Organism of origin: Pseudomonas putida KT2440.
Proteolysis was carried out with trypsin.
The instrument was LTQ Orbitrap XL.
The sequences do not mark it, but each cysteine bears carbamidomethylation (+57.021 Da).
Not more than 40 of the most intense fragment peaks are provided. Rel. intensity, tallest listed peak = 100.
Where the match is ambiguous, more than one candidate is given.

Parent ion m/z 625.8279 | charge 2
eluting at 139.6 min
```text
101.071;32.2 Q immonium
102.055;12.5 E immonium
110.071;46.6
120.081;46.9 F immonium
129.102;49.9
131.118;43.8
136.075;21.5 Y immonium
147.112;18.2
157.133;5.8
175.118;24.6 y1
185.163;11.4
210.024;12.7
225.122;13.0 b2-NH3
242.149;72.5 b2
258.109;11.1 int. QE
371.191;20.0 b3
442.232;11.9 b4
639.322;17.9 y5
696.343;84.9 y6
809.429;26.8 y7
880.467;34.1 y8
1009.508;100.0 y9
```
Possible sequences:
1) IQEAIGPFGYR, 99%
Mods: none; Elemental formula: C58H87N15O16; Bond coverage: 6 of 10; Protein match: Epoxyqueuosine reductase (queG, Q88DC7); Protein positions: 126-136; Species: Pseudomonas putida; Stretches of unproven order: I1-Q2, P7-Y10